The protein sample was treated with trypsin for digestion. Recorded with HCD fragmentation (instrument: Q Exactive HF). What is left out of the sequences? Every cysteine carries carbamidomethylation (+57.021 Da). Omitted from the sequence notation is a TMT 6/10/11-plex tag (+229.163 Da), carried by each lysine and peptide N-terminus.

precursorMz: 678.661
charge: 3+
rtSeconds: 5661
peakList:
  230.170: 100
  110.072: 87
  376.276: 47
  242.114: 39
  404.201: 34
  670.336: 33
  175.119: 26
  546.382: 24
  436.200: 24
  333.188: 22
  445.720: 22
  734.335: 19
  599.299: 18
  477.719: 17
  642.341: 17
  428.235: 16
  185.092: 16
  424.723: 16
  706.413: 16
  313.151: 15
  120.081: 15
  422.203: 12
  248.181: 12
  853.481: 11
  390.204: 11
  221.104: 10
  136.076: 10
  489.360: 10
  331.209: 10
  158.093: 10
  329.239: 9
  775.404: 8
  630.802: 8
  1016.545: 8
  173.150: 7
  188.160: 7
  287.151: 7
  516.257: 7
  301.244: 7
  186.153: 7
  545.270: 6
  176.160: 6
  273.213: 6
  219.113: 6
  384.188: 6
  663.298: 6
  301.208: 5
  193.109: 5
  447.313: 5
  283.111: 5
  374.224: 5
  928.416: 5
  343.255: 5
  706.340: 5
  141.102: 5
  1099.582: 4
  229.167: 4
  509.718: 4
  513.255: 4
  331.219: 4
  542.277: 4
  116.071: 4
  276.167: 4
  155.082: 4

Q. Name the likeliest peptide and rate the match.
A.
1. M(+15.99)DNGAHM(+15.99)YFCGLK (0.99)

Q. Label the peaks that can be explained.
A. [(376.28, "y1"), (489.36, "y2"), (546.38, "y3"), (706.41, "y4"), (853.48, "y5"), (1016.55, "y6"), (663.30, "b4"), (734.34, "b5"), (436.20, "b6^2"), (509.72, "b7^2"), (1099.58, "y7-64"), (706.34, "y10-17^2"), (428.24, "b2-64"), (542.28, "b3-64"), (599.30, "b4-64"), (670.34, "b5-64"), (110.07, "immonium H"), (120.08, "immonium F"), (136.08, "immonium Y"), (230.17, "whole tag")]

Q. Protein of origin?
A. ferredoxin--NADP(+) reductase (EMIHUDRAFT_361737, R1FYC1), residues 331 to 343 (other genes whose proteins hold it: 6).

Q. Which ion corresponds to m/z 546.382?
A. m/z 546.382: y3, the last 3 residues (GLK), charge 1+.